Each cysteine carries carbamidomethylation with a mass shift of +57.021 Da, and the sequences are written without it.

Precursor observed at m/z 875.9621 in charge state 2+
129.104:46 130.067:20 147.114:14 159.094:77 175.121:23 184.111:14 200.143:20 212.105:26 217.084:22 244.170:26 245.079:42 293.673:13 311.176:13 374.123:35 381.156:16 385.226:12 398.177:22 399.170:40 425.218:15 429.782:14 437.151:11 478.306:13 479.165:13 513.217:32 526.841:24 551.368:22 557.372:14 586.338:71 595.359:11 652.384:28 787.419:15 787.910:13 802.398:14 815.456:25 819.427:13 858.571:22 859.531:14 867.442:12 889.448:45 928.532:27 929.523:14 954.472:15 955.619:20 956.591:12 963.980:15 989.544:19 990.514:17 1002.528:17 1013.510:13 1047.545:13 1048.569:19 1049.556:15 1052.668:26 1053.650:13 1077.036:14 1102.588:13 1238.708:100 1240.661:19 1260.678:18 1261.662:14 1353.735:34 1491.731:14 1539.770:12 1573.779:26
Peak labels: 147.114 [y1 +K], 385.226 [y3 +HT], 595.359 [y5 +PL], 652.384 [y6 +G], 815.456 [y7 +Y], 928.532 [y8 +L], 1238.708 [y11 +PNV], 1353.735 [y12 +D], 212.105 [b2 +NP], 398.177 [b3 +W], 513.217 [b4 +D], 129.104 [y1-H2O], 381.156 [b3-NH3], 184.111 [a2], 867.442 [precursor-NH3²⁺], 311.176 [internal-PNV], 399.170 [internal-PWD], 159.094 [immonium W]
Peptide call: NPWDPNVLYGPLHTK [99%]
Mods: none
Bonds covered: 9 of 14
Source protein: Alpha-aminoadipic semialdehyde dehydrogenase (ALDH7A1, P49419)
Protein's organism: Homo sapiens
Precursor neutral mass: 1749.910 Da
Cleavage: one end was not made by the enzyme
Order not fixed by the main ion series: N1-P2, P5-V7, P11-L12, H13-T14

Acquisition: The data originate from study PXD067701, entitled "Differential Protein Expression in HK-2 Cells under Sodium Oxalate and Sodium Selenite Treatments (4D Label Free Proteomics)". Species: Homo sapiens. Sample details: strain: HK-2; material: cells. For digestion, trypsin was used. Run on Q Exactive, fragmented with HCD.